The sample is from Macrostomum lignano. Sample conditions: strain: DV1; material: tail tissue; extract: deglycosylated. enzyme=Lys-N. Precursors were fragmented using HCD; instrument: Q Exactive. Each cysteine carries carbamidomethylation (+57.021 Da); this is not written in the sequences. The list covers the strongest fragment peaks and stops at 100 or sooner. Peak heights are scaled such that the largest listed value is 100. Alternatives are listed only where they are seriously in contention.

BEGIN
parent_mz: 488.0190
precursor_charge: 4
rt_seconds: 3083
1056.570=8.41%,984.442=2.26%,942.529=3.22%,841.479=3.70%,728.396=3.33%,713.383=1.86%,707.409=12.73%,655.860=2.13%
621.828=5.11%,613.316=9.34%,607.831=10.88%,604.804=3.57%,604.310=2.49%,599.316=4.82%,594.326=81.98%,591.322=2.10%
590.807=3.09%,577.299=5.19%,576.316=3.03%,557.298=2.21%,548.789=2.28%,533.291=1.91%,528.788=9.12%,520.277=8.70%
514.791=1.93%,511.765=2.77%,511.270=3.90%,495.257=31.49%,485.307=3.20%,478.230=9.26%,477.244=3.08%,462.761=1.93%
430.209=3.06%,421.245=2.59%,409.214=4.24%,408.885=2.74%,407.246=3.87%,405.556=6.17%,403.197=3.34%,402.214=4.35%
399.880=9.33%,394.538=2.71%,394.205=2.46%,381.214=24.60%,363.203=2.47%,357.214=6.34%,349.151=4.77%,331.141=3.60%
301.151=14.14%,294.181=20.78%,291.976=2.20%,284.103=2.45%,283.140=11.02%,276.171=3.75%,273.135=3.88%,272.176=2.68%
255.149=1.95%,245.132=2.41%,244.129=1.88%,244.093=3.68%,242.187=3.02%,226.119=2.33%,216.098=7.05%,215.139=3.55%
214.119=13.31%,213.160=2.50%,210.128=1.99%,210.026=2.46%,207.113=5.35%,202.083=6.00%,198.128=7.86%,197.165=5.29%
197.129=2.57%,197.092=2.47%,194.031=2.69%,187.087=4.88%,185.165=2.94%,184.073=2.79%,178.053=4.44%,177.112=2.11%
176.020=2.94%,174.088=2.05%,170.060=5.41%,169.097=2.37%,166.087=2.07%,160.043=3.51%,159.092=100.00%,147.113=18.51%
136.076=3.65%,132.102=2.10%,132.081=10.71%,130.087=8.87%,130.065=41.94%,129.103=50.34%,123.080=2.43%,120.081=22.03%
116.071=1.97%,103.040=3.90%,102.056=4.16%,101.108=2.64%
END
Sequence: KIDKNELTNWIVNSFK
Conf.: 0.99
Mods: none; Formula: C89H141N23O26; Theoretical neutral mass: 1948.0418 Da; Precursor error: +2.6 ppm; Bond coverage: 13 of 15; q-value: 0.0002; Species: Macrostomum lignano
Assignments: y1 147.113, y2 294.181, y3 381.214, y4 495.257, y5 594.326, y6 707.409, b2 242.187, b3 357.214, b4 485.307, b6 728.396, b7 841.479, b7^2 421.245, b8 942.529, b9 1056.570, b9^2 528.788, b10^2 621.828, y1-H2O 129.103, y1-NH3 130.087, y2-H2O 276.171, y3-H2O 363.203, y4-H2O 477.244, y4-NH3 478.230, y5-H2O 576.316, y5-NH3 577.299, b8-H2O^2 462.761, b9-NH3^2 520.277, b10-NH3^2 613.316, a1 101.108, int. NS-CO 174.088, int. NS-H2O 184.073, int. IV-CO 185.165, int. LT-H2O 197.129, int. NS 202.083, int. IV 213.160, int. VN 214.119, int. LT 215.139, int. TN 216.098, int. NE 244.093, int. DK 244.129, int. VNS-H2O 283.140, int. VNS 301.151, int. NSF-H2O 331.141, int. NSF 349.151, imm E 102.056, imm F 120.081, imm W 159.092